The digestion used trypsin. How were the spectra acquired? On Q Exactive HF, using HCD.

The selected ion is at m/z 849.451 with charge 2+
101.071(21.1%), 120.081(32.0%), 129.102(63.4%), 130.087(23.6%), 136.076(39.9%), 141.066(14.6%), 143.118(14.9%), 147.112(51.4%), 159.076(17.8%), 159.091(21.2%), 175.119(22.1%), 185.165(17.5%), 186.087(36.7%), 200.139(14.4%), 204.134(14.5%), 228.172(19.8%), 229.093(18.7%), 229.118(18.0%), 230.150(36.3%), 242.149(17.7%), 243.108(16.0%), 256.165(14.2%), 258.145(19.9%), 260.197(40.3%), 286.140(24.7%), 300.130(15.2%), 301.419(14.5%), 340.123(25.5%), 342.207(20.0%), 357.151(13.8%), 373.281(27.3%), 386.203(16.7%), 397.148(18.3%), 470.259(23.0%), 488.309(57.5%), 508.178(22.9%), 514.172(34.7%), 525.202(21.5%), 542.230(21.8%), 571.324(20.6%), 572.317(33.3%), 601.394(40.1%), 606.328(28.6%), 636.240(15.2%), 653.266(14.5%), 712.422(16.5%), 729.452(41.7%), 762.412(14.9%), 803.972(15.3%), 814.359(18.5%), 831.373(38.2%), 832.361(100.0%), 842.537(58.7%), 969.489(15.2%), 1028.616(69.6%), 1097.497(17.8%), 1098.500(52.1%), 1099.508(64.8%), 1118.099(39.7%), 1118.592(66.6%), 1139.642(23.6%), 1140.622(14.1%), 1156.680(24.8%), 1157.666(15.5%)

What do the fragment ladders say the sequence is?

Precursor (2+) at m/z 849.451: neutral mass 1696.887 Da.

y series, read from the C-terminus, beginning at water plus a proton (19.018):
y1 147.112: +128.094 = K
y2 260.197: +113.085 = L/I
y3 373.281: +113.084 = L/I
y4 488.309: +115.028 = D
y5 601.394: +113.085 = L/I
y6 729.452: +128.058 = Q
y7 842.537: +113.085 = L/I
y8 1028.616: +186.079 = W
y9 1156.680: +128.064 = Q
Taking the last y ion from MH+ leaves 541.21 = residues left unassigned

b series from the N-terminal end, starting value H+ (1.007):
b2 186.087: +185.080 = a gap that fits A + N, or G + Q (order open)
b3 300.130: +114.043 = N
b5 542.230: +242.100 = a gap that fits N + Q (order open)

Together the steps give (185.080 Da)N(242.100 Da)QWLQLDLLK, with each open stretch written as its mass. Read L as L or I.

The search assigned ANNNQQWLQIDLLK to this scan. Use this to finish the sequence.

185.080: AN, 185.080 by calculation
242.100: NQ, 242.102 by calculation
Peptide mass: 1696.890 Da (calculated).

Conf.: 99%
Annotated peaks: [(1028.616, "y8"), (129.102, "y1-H2O"), (842.537, "y7"), (488.309, "y4"), (147.112, "y1"), (729.452, "y6"), (260.197, "y2"), (601.394, "y5"), (186.087, "b2"), (373.281, "y3"), (1156.680, "y9"), (130.087, "y1-NH3"), (1139.642, "y9-NH3"), (470.259, "internal-LQID"), (542.230, "b5"), (525.202, "b5-NH3"), (159.091, "imm(W)"), (101.071, "imm(Q)"), (397.148, "b4-NH3"), (712.422, "y6-NH3"), (300.130, "b3"), (653.266, "b6-NH3"), (357.151, "internal-NNQ")]